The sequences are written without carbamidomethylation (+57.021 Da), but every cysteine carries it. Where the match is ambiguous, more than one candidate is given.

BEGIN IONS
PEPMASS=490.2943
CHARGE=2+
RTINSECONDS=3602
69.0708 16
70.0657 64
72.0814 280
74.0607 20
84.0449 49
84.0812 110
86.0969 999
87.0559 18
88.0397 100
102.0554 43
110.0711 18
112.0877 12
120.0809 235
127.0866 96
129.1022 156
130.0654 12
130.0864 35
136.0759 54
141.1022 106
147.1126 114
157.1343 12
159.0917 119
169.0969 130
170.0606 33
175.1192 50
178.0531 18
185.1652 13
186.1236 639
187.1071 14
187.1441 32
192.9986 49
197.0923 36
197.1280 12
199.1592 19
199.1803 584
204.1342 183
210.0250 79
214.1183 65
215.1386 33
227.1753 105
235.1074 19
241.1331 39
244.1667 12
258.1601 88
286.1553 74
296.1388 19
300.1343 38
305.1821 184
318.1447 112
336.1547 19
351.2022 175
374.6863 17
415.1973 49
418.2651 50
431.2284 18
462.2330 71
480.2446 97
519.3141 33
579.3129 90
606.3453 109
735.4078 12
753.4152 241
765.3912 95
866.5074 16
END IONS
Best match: LIFSTITGK, probability 99%
PTMs: none; Elemental formula: C46H78N10O13; Calculated monoisotopic mass: 978.5750 Da; Explained intensity: 63%; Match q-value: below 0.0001; Protein's organism: Dreissena polymorpha; Measured neutral mass: 978.574 Da; Order taken from the database: none
Fragment matches: [(86.0969, "immonium L/I"), (186.1236, "y2-H2O"), (199.1803, "a2"), (753.4152, "y7"), (120.0809, "immonium F"), (305.1821, "y3"), (204.1342, "y2"), (129.1022, "y1-H2O"), (147.1126, "y1"), (318.1447, "internal FST-H2O"), (84.0812, "immonium K-NH3"), (606.3453, "y6"), (227.1753, "b2"), (418.2651, "y4"), (130.0864, "y1-NH3"), (519.3141, "y5"), (215.1386, "internal TI"), (187.1441, "internal TI-CO"), (74.0607, "immonium T"), (235.1074, "internal FS"), (336.1547, "internal FST"), (187.1071, "y2-NH3"), (735.4078, "y7-H2O"), (197.1280, "internal TI-H2O")]
Probably mixed in: NVWVEFGK (2+), giving b2 214.1183, y3 351.2022, y4 480.2446, y5 579.3129, y6 765.3912

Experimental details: This sample is of Dreissena polymorpha origin. Digestion enzyme: trypsin. Acquisition was done on Q Exactive.